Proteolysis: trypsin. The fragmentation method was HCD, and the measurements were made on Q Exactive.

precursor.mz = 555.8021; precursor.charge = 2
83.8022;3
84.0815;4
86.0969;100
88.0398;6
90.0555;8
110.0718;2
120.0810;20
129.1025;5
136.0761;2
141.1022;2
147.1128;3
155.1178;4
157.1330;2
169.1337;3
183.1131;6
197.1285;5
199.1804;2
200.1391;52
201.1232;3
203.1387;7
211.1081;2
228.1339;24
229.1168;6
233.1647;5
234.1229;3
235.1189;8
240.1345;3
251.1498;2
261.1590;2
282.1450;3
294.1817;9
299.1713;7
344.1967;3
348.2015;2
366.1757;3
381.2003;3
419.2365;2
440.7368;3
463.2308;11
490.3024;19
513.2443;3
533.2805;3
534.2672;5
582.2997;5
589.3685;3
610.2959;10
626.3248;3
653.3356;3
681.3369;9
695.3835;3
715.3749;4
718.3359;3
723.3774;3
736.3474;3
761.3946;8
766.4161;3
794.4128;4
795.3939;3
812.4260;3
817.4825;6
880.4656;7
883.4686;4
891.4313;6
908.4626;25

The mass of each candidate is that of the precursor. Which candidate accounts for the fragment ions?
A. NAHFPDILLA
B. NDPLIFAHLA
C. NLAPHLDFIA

The answer is C. The matched b and y ions number 4 for A, 3 for B and 11 for C.

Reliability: very high
Identified fragments: 90.0555 (y1), 203.1387 (y2), 715.3749 (y6), 812.4260 (y7), 883.4686 (y8), 228.1339 (b2), 299.1713 (b3), 533.2805 (b5), 761.3946 (b7), 381.2003 (b7^2), 908.4626 (b8), 794.4128 (y7-H2O), 211.1081 (b2-NH3), 282.1450 (b3-NH3), 891.4313 (b8-NH3), 200.1391 (a2), 880.4656 (a8), 201.1232 (internal LD-CO), 229.1168 (internal LD), 233.1647 (internal FI-CO), 235.1189 (internal PH), 251.1498 (internal HL), 261.1590 (internal FI), 348.2015 (internal PHL), 366.1757 (internal HLD), 419.2365 (internal LAPH), 463.2308 (internal PHLD), 513.2443 (internal HLDF), 610.2959 (internal PHLDF), 723.3774 (internal PHLDFI), 86.0969 (L/I immonium), 88.0398 (D immonium), 110.0718 (H immonium), 120.0810 (F immonium)